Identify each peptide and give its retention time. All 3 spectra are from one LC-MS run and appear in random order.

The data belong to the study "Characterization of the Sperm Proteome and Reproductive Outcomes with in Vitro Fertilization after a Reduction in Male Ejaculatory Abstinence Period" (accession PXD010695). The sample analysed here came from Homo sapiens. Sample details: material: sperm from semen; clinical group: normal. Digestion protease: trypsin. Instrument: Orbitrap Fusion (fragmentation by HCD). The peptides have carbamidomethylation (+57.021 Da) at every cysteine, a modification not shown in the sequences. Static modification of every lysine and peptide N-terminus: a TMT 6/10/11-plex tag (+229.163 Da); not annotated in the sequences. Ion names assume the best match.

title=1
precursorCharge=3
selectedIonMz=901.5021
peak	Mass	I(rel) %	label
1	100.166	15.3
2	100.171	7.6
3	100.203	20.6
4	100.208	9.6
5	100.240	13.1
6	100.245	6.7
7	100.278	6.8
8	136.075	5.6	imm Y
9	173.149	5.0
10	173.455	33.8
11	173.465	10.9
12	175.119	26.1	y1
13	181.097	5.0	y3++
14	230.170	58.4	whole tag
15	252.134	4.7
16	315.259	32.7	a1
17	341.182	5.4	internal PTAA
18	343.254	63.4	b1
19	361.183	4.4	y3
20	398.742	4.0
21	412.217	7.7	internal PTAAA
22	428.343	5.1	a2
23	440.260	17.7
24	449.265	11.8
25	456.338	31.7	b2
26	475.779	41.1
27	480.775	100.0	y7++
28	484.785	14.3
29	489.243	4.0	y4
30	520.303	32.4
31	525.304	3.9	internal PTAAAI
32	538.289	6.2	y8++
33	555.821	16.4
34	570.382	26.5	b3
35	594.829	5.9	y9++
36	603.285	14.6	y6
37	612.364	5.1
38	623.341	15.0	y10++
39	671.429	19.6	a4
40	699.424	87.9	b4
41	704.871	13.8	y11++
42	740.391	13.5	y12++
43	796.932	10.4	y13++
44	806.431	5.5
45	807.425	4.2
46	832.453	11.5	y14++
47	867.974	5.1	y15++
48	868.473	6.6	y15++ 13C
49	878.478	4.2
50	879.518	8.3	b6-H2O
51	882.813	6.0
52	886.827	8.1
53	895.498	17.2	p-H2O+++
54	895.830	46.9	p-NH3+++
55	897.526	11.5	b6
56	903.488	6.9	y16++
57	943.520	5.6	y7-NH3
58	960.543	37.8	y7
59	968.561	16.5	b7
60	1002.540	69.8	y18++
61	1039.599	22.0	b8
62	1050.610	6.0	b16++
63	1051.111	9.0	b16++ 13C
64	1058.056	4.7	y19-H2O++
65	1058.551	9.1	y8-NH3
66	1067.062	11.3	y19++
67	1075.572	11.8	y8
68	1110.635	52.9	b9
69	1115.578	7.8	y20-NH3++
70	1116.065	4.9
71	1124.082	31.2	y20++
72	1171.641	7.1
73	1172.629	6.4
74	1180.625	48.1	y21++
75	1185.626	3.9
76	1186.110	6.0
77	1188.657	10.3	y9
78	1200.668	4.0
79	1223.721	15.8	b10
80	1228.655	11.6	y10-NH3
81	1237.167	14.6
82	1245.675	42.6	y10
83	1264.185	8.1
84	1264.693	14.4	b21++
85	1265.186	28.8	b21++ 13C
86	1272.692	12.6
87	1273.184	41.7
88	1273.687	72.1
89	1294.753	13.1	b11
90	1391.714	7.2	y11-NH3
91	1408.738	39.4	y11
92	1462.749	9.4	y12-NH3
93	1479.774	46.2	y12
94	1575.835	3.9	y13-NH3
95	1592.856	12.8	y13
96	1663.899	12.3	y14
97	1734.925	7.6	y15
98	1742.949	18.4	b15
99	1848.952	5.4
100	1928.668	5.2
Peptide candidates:
- IINEPTAAAIAYGLDKGGQGER (99%)
tR = 30.3 min

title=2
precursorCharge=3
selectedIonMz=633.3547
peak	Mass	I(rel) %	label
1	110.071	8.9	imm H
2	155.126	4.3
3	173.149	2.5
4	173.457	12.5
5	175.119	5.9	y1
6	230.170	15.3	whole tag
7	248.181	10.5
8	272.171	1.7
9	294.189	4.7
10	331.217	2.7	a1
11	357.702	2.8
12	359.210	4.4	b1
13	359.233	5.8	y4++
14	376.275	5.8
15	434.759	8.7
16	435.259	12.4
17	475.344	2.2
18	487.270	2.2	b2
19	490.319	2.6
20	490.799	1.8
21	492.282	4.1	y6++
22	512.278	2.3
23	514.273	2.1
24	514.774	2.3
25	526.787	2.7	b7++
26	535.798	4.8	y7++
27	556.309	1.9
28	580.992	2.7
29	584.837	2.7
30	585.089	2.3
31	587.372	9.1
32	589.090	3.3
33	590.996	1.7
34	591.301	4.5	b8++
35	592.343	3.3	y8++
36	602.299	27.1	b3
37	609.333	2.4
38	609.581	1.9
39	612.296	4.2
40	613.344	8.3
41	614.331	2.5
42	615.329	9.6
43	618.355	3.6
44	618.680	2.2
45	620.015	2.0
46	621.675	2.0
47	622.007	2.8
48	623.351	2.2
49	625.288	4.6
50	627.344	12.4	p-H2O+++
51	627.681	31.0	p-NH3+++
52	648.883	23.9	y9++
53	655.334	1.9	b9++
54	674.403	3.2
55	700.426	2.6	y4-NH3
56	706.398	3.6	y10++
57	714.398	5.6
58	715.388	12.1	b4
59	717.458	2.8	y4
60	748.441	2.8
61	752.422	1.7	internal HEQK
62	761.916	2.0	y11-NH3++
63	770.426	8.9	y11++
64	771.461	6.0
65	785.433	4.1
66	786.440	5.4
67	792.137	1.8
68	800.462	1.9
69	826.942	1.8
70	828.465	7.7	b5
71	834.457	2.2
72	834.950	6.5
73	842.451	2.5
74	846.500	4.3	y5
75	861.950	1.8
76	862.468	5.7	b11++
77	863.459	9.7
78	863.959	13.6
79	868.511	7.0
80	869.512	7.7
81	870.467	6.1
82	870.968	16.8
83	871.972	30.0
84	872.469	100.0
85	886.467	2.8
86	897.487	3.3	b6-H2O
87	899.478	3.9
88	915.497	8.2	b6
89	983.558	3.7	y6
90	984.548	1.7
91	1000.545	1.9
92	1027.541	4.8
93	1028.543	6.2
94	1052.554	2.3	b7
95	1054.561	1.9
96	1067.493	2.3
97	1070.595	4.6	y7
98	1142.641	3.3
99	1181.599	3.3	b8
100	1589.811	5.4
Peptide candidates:
- EQDLLSHEQKGR (99%)
tR = 15.2 min

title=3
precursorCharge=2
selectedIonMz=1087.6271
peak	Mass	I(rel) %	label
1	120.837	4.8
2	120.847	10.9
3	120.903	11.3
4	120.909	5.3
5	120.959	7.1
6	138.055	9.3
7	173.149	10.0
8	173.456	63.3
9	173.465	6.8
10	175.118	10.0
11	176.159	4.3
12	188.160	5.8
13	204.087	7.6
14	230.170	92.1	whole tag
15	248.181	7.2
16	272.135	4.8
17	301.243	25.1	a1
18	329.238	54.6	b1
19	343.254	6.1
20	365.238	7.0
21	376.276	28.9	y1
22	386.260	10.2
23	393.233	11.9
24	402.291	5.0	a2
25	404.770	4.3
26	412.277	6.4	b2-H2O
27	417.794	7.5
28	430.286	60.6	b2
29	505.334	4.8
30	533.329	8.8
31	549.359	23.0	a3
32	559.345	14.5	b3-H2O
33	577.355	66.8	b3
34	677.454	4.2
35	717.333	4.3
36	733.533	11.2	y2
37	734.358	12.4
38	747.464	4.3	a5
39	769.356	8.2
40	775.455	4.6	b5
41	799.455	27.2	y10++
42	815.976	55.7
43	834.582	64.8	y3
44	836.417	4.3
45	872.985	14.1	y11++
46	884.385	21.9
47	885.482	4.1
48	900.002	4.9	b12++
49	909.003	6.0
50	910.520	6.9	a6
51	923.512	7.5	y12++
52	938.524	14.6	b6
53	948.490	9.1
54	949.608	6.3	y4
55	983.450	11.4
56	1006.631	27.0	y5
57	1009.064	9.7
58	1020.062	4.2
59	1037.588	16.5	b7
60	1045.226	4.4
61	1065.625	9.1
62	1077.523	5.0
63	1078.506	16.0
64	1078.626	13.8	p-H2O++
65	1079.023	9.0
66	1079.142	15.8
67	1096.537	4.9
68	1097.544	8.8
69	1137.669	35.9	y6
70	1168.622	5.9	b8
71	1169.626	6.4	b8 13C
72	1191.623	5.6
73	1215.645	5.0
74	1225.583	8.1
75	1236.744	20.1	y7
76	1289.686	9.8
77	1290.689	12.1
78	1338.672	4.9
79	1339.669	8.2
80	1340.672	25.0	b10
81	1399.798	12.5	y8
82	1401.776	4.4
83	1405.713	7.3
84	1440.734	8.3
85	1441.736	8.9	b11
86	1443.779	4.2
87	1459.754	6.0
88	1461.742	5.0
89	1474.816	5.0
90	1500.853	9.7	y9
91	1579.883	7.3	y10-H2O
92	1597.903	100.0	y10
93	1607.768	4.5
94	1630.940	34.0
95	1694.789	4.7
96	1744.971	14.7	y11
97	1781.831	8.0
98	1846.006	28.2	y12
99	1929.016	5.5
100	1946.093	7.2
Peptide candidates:
- VTFPTYVMGDTKK (99%)
tR = 27.1 min